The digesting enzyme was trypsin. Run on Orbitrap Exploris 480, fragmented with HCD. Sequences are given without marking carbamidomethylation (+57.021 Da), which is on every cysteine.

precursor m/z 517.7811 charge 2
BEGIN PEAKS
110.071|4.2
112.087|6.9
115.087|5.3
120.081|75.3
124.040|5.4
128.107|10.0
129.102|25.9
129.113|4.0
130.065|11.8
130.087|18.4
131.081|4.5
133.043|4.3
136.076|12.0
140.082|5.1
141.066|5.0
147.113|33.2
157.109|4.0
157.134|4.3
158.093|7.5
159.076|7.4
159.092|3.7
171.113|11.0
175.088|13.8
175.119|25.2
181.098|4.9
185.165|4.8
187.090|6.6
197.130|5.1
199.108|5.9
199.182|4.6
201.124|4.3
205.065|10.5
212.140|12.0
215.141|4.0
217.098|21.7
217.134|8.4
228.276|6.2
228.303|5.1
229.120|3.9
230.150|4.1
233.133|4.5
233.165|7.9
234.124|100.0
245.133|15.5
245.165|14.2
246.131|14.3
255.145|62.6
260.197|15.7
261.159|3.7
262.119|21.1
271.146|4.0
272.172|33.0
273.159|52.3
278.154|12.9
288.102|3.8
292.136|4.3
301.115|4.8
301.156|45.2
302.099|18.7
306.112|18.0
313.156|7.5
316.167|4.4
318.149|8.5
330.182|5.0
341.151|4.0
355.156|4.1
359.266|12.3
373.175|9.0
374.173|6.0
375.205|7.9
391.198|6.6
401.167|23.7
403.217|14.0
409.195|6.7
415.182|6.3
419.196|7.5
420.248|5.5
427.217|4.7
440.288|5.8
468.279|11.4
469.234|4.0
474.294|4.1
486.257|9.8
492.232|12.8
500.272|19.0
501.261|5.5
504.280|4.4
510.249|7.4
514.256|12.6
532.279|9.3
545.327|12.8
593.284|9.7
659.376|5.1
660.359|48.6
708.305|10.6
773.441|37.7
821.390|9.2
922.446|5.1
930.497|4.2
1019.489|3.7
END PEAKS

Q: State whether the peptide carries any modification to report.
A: Yes. What should be reported: deamidation on N4.

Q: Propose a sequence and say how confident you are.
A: NFIN[+0.9840]ADVLK [0.99]

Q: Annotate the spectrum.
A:
y1	147.113
y2	260.197
y3	359.266
y4	474.294
y5	545.327
y6	660.359
y7	773.441
b2	262.119
b3	375.205
y1-H2O	129.102
y1-NH3	130.087
a2	234.124
int. N[+0.9840]AD	302.099
int. N[+0.9840]ADV	401.167
int. IN[+0.9840]AD	415.182
imm F	120.081

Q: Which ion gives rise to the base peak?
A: m/z 234.124 is assigned as a2, that is, the first 2 residues (NF), charge 1+, minus CO.

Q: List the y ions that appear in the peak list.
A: y1, y2, y3, y4, y5, y6 and y7.